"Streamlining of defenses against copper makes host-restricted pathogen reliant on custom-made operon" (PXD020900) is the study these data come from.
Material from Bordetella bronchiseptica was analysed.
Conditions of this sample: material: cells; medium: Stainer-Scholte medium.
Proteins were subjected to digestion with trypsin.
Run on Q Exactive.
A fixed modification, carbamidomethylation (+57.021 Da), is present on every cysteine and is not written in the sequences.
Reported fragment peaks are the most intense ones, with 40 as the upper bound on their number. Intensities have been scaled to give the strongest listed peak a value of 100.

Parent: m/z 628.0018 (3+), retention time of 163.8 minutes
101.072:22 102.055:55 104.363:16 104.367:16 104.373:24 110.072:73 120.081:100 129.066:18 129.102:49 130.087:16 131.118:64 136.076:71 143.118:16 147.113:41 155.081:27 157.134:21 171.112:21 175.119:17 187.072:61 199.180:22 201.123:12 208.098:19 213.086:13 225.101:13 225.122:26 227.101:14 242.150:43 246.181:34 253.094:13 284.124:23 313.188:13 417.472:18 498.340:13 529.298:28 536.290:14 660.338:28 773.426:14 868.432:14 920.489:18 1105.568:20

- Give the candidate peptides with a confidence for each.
  IQAVLDHGQFIMGPEVK
P(correct): 0.99

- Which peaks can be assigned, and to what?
  imm F = 120.081, imm H = 110.072, imm E = 102.055, y1-H2O+ = 129.102, b2+ = 242.150, y1+ = 147.113, y2+ = 246.181, y6+ = 660.338, y5+ = 529.298, internal-GP = 155.081, b2-NH3+ = 225.122, internal-GPE = 284.124, imm Q = 101.072, internal-AV = 171.112, y10+ = 1105.568, y8+ = 920.489, y1-NH3+ = 130.087, internal-AV-CO = 143.118, internal-PE = 227.101, y7+ = 773.426, internal-DH = 253.094, b3+ = 313.188